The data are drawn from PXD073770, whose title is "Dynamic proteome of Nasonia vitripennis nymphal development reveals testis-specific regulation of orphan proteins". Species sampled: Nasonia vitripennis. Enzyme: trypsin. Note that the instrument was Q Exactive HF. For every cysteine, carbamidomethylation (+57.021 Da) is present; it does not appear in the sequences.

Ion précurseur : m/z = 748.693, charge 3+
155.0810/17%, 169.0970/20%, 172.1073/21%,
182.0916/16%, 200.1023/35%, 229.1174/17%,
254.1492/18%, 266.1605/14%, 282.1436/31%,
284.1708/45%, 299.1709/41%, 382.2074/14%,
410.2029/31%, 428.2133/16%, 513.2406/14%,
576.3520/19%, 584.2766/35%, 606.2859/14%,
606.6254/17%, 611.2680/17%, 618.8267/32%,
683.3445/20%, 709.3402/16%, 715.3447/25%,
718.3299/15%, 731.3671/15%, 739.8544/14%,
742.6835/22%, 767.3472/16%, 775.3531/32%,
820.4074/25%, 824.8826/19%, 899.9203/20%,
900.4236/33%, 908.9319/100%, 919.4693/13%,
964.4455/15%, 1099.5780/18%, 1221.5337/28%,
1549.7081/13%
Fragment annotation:
169.0970,internal PA
172.1073,a2
182.0916,b2-H2O
200.1023,b2
229.1174,internal VE
266.1605,y2-H2O
282.1436,b3-NH3
284.1708,y2
299.1709,b3
382.2074,internal PAVN
410.2029,b4-H2O
428.2133,b4
513.2406,y5
584.2766,y6
683.3445,y7
718.3299,y14++
742.6835,p-H2O+++
775.3531,y15++
820.4074,y8
824.8826,y16++
899.9203,y18-H2O++
900.4236,y18-NH3++
908.9319,y18++
919.4693,y9
964.4455,y19-H2O++
1549.7081,y15
ID: QAVEPAVNGTENDVHVAGGDHK
Confidence: confident
Chemical formula: C93H146N30O35 | Intensity explained: 72% | Bonds covered: 12 of 21 | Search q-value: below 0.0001